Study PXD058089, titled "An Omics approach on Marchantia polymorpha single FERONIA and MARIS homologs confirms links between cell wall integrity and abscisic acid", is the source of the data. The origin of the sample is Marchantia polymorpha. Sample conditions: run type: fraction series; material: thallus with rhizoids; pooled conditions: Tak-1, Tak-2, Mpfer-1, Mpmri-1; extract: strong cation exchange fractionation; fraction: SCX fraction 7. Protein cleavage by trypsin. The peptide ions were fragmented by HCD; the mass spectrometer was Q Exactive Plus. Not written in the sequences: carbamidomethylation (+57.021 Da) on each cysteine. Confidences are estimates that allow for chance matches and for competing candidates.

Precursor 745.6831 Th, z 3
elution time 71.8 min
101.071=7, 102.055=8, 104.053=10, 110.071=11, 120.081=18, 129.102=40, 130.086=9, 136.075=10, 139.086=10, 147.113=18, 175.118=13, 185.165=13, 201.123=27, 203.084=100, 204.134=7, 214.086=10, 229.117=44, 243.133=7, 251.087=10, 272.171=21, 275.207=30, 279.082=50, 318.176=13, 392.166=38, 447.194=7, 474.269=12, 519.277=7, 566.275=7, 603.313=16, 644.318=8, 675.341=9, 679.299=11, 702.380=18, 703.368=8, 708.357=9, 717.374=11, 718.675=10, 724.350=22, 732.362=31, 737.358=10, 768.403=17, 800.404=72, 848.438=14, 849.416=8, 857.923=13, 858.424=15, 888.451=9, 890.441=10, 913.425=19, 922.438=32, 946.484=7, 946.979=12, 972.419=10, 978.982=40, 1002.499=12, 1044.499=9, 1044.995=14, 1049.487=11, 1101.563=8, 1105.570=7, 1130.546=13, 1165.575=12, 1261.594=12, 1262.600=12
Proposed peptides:
* M(ox)MLEDPSHLGM(ox)ISLEEDKK, probability 80%
* MM(ox)LEDPSHLGM(ox)ISLEEDKK, probability 20%
Source protein: Alkaline/neutral invertase (AXG93_2528s2080, A0A176WNW2)
Neutral mass: 2234.027 Da
Assigned peaks, taking the likeliest candidate: imm E (102.06), imm M (104.05), imm H (110.07), y(1)-H2O (129.10), y(1)-NH3 (130.09), y(1) (147.11), a(2) (251.09), y(2) (275.21), b(2) (279.08), b(3) (392.17), y(4) (519.28), y(12)^2 (708.36), precursor-CH4SO^3 (724.35), y(14)-CH4SO^2 (768.40), y(14)^2 (800.40), y(7) (848.44), y(15)^2 (857.92), y(15)^2 13C (858.42), y(16)-CH4SO^2 (890.44), y(16)-H2O^2 (913.43), y(16)^2 (922.44), y(17)-CH4SO^2 (946.98), y(17)^2 (978.98), y(18)^2 (1044.50), y(18)^2 13C (1045.00), y(10) (1165.58)
Looks chimeric with: VEMGANWVEGVNGK (2+), giving y(2) (204.13), b(2) (229.12), y(3) (318.18), y(5) (474.27), y(6) (603.31), y(7) (702.38), y(8) (888.45), y(9) (1002.50), y(12) (1261.59)